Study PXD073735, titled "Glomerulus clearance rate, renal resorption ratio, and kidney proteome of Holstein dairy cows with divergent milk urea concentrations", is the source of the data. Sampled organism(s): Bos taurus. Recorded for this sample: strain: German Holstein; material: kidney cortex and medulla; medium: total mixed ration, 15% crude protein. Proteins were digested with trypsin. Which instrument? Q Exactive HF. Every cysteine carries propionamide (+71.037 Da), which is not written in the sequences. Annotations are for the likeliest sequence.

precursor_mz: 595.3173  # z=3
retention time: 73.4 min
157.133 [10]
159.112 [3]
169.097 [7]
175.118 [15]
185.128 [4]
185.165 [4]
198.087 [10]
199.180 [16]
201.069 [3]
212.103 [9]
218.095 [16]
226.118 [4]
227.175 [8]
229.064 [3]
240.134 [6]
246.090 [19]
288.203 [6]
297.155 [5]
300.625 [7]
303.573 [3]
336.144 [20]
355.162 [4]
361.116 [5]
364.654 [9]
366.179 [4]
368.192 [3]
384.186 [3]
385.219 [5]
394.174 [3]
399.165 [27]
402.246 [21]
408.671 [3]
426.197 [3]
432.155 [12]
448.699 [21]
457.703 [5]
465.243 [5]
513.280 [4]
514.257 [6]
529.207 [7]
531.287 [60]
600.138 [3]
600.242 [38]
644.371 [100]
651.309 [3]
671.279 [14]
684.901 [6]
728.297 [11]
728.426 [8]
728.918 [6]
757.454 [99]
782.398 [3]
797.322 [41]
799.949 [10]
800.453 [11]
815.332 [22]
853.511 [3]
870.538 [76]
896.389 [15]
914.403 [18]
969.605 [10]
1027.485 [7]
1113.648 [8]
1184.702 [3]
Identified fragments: y1 +R (175.118), y2 +L (288.203), y3 +N (402.246), y4 +E (531.287), y5 +L (644.371), y6 +L (757.454), y7 +I (870.538), y8 +V (969.605), y11 +AGS (1184.702), b2 +AC (246.090), b4 +AD (432.155), b5 +P (529.207), b6 +A (600.242), b7 +A (671.279), b8 +G (728.297), b9 +S (815.332), b10 +V (914.403), b11 +I (1027.485), y3-NH3 (385.219), y4-H2O (513.280), y4-NH3 (514.257), y7-NH3 (853.511), b9-H2O (797.322), b10-H2O (896.389), a2 (218.095), internal PA (169.097), internal IL-CO (199.180), internal IL (227.175), internal PAA (240.134), internal PAAG (297.155), internal ADPA (355.162), internal CAD (361.116), internal PAAGS (384.186)
Peptide matches:
1) ACADPAAGSVILLENLR (prob. 99%)
Modified residues: only the fixed ones
Chemical formula: C76H130N22O25S
Monoisotopic mass: 1782.9298 Da
Explained intensity: 76%
Bond coverage: 14 of 16
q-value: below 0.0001
Residues whose order the peaks leave open: A1-C2, A3-D4